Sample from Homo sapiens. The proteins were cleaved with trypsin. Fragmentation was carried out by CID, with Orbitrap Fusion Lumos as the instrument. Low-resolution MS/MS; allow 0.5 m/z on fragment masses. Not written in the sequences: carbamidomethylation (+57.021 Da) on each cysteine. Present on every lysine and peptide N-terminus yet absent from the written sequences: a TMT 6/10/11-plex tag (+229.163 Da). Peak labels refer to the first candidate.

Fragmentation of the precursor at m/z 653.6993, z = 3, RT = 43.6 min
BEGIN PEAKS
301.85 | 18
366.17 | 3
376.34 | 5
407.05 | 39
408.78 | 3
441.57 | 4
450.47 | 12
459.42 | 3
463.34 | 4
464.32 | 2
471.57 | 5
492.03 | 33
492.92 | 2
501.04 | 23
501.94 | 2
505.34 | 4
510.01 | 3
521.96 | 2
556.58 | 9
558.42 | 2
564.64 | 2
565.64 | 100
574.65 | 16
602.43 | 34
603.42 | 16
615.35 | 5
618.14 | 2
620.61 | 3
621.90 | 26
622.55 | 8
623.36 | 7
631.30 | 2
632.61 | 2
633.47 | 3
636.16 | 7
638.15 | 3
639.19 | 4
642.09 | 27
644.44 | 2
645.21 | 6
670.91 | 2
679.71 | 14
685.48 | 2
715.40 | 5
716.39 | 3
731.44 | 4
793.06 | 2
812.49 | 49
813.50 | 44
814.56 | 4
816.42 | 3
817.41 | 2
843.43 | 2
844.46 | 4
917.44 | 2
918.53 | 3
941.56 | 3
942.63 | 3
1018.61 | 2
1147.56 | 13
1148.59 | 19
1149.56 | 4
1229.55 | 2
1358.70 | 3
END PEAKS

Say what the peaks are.
376.34 → y(1) +K
505.34 → y(2) +E
602.43 → y(3) +P
301.85 → y(3)++
812.49 → y(5) +PL
407.05 → y(5)++
941.56 → y(6) +E
521.96 → y(7)++ +T
644.44 → b(5)
816.42 → b(7) +AT
408.78 → b(7)++
917.44 → b(8) +T
459.42 → b(8)++
1018.61 → b(9) +T
510.01 → b(9)++
1147.56 → b(10) +E
574.65 → b(10)++
679.71 → b(12)++ +PL
450.47 → b(8)-H2O++
501.04 → b(9)-H2O++
565.64 → b(10)-H2O++
622.55 → b(11)++ or y(9)++
603.42 → y(3) M+1

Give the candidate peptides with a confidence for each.
AANASATTTEPLPEK
Conf.: very strong
Other possibilities: none in contention